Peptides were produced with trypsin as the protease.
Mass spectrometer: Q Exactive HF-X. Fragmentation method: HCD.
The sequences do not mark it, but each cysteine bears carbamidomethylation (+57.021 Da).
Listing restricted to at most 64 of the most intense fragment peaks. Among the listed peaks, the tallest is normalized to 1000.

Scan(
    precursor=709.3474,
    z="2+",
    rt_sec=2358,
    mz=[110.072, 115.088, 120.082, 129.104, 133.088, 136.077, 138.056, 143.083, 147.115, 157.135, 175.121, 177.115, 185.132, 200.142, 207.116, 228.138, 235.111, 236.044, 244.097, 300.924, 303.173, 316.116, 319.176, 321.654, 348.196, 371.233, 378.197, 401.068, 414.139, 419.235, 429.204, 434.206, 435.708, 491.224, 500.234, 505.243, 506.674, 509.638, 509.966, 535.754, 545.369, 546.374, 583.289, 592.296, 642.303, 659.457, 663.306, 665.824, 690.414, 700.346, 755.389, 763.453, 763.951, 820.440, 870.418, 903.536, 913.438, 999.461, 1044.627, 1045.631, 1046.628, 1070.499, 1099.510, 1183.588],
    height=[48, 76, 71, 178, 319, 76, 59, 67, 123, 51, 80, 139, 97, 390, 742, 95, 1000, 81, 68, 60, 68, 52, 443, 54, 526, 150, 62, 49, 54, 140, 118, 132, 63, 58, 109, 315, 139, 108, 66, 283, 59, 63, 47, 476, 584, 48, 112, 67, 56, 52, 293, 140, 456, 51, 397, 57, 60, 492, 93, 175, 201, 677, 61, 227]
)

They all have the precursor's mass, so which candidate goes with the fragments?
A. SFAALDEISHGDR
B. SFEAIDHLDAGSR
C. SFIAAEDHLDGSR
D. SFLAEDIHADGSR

The answer is SFLAEDIHADGSR, option D. Matched ions (b and y): 5 for A, 14 for B, 14 for C and 22 for D.

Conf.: 0.99
Annotation:
| m/z | ion |
|---|---|
| 235.111 | b2 |
| 207.116 | a2 |
| 1070.499 | y10 |
| 642.303 | y6 |
| 348.196 | b3 |
| 999.461 | y9 |
| 592.296 | y11^2 |
| 319.176 | y3 |
| 870.418 | y8 |
| 505.243 | y5 |
| 755.389 | y7 |
| 535.754 | y10^2 |
| 1183.588 | y11 |
| 419.235 | b4 |
| 434.206 | y4 |
| 429.204 | int(LAED) |
| 663.306 | b6 |
| 500.234 | y9^2 |
| 185.132 | int(LA) |
| 175.121 | y1 |
| 120.082 | F immonium |
| 244.097 | int(ADG) |
| 665.824 | y12^2 |
| 435.708 | y8^2 |
| 378.197 | y7^2 |
| 1099.510 | b10 |
| 491.224 | y9-H2O^2 |
| 321.654 | y6^2 |
| 316.116 | int(AED) |
| 700.346 | p-H2O^2 |
| 157.135 | int(LA-CO) |
| 110.072 | H immonium |
| 583.289 | y11-H2O^2 |